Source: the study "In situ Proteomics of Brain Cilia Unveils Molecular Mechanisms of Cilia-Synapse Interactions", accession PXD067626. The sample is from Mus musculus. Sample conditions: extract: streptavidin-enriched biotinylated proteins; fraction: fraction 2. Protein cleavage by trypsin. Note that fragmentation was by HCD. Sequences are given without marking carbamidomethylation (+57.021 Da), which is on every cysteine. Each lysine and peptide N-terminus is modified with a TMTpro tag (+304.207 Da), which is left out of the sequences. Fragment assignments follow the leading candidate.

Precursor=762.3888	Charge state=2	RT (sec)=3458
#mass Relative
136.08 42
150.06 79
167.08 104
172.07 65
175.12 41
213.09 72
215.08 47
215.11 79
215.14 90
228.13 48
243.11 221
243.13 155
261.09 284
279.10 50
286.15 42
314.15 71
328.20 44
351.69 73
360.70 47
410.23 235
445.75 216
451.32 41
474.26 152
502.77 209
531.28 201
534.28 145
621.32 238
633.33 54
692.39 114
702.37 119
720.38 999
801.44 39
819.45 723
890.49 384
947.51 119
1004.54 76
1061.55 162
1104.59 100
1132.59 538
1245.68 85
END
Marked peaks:
ion	m/z
y1 +M	150.06
y2 +E	279.10
b2 +ND	534.28
b3 +S	621.32
b4 +V	720.38
b5 +V	819.45
b6 +A	890.49
b7 +G	947.51
b8 +G	1004.54
b9 +G	1061.55
b10 +A	1132.59
b11 +I	1245.68
y2-H2O	261.09
b4-H2O	702.37
b5-H2O	801.44
a4	692.39
a10	1104.59
internal GGG	172.07
internal IE-CO	215.14
internal VAG	228.13
internal AGGG	243.11
internal IE	243.13
Peptide: NDSVVAGGGAIEM (99%)
Formula: C57[13C]7H107N15[15N]2O23S
Theoretical neutral mass: 1522.7622 Da
Bond coverage: 11 of 12
Measured neutral mass: 1522.763 Da
Peptide ends: one end was not made by the enzyme